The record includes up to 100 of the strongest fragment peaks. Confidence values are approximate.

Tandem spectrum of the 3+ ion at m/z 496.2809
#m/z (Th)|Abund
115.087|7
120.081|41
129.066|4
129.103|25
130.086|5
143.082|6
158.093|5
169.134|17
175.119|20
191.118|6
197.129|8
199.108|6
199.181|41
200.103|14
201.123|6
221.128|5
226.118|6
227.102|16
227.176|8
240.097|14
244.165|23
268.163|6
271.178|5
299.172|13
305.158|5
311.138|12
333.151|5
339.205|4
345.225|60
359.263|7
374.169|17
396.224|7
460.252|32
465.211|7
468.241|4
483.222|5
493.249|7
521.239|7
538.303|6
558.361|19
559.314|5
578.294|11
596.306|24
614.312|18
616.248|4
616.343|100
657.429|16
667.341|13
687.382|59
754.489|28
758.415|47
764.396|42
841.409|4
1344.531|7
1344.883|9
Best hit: AFNGTLEPVAQVLK 90%
Modified residues: none
Molecular formula: C68H111N17O20
Theoretical neutral mass: 1485.8191 Da
Precursor error: +1.2 ppm
Cleavages seen: 6 of 13
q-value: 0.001
Measured neutral mass: 1485.821 Da
Order taken from the database: A1-N3, G4-E7, V12-K14
Fragment assignments: 120.081: imm F, 129.103: y1-H2O, 130.086: y1-NH3, 191.118: a2, 244.165: y4^2+, 305.158: a3, 333.151: b3, 359.263: y3, 558.361: y5, 657.429: y6, 754.489: y7

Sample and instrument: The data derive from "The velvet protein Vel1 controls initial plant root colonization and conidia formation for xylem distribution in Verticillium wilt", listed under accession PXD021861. The origin of the sample is Verticillium dahliae JR2. Sample details: strain: JR2; material: mycelium; medium: potato dextrose medium; time: 72 h growth; extract: GFP-Trap affinity pull-down. Peptides were generated by digestion with trypsin. Mass spectrometer used: Q Exactive HF. Fragment m/z values are singly charged equivalents where a charge could be assigned, and as recorded otherwise.